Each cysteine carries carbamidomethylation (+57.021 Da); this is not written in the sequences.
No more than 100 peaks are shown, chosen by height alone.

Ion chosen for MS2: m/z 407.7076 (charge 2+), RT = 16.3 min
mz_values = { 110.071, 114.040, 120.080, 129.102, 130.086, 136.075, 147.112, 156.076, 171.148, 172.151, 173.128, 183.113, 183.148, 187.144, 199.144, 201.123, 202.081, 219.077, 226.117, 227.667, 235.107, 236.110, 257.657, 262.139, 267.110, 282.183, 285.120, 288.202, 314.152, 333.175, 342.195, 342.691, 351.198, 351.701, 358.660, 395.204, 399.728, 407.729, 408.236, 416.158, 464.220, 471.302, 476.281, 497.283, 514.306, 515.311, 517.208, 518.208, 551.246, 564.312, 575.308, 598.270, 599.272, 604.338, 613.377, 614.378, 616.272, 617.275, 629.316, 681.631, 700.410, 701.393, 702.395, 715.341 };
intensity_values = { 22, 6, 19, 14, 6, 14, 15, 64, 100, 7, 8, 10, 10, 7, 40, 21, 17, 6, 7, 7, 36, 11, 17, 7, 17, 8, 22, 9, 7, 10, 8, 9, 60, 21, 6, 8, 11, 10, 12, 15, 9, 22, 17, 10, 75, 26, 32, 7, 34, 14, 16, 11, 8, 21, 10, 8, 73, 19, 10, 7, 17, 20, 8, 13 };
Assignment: VVVTMEH
Probability: 0.99
Modified residues: none; Chemical formula: C35H59N9O11S; Monoisotopic mass: 813.4055 Da; Precursor mass error: -5.9 ppm; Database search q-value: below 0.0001; From protein: Succinyl-CoA:3-ketoacid coenzyme A transferase 1, mitochondrial (OXCT1, P55809); Location: 437-443; Protein's organism: Homo sapiens; Observed mass: 813.401 Da; Cleavage: one end was not made by the enzyme
Labelled peaks:
156.08 y(1)
285.12 y(2)
416.16 y(3)
517.21 y(4)
616.27 y(5)
715.34 y(6)
199.14 b(2)
267.11 y(2)-18
171.15 a(2)
110.07 H immonium
172.15 a(2) iso1
518.21 y(4) iso1
617.28 y(5) iso1

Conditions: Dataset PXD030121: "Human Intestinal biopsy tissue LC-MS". Species: Homo sapiens. The sample: material: colon biopsy tissue; clinical group: severe ulcerative colitis; treatment: none (no infliximab history). Digestion: trypsin. The measurements used Orbitrap Exploris 480 as the mass spectrometer and HCD for fragmentation.